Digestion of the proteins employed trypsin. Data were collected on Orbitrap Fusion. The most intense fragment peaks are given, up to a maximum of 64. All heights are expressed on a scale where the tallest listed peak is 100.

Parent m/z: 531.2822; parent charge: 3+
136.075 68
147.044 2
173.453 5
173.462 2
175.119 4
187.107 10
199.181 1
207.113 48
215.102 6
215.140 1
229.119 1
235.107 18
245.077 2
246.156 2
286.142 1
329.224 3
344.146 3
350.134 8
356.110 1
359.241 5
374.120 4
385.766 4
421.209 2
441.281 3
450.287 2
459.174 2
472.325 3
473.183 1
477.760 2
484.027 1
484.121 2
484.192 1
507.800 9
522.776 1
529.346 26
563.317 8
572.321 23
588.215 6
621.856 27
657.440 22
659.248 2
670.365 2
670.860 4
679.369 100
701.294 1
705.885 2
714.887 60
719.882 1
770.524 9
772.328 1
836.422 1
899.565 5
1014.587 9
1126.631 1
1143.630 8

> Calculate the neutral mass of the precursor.
It is 1590.825 Da, since (m/z − 1.00728) × 3 gives that value.

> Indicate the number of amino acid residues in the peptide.
Length: 14 residues.

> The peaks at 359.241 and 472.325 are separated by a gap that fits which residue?
A difference of 113.084 is observed; it matches leucine or isoleucine (L/I), residue mass 113.084.

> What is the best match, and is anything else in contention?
{"YADVEDEIKGLLAR": "almost certain, 99%"}

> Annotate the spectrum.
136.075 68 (imm. Y)
147.044 2 (unassigned)
173.453 5 (unassigned)
173.462 2 (unassigned)
175.119 4 (y_1)
187.107 10 (int. DV-CO)
199.181 1 (unassigned)
207.113 48 (a_2)
215.102 6 (int. DV)
215.140 1 (unassigned)
229.119 1 (int. VE)
235.107 18 (b_2)
245.077 2 (int. ED)
246.156 2 (y_2)
286.142 1 (int. ADV)
329.224 3 (y_6 2+)
344.146 3 (int. DVE)
350.134 8 (b_3)
356.110 1 (int. EDE-H2O)
359.241 5 (y_3)
374.120 4 (int. EDE)
385.766 4 (y_7 2+)
421.209 2 (unassigned)
441.281 3 (y_8-H2O 2+)
450.287 2 (y_8 2+)
459.174 2 (int. DVED)
472.325 3 (y_4)
473.183 1 (unassigned)
477.760 2 (unassigned)
484.027 1 (unassigned)
484.121 2 (unassigned)
484.192 1 (unassigned)
507.800 9 (y_9 2+)
522.776 1 (unassigned)
529.346 26 (y_5)
563.317 8 (y_10-H2O 2+)
572.321 23 (y_10 2+)
588.215 6 (unassigned)
621.856 27 (y_11 2+)
657.440 22 (y_6)
659.248 2 (unassigned)
670.365 2 (y_12-H2O 2+)
670.860 4 (y_12-NH3 2+)
679.369 100 (y_12 2+)
701.294 1 (unassigned)
705.885 2 (y_13-H2O 2+)
714.887 60 (y_13 2+)
719.882 1 (unassigned)
770.524 9 (y_7)
772.328 1 (unassigned)
836.422 1 (unassigned)
899.565 5 (y_8)
1014.587 9 (y_9)
1126.631 1 (unassigned)
1143.630 8 (y_10)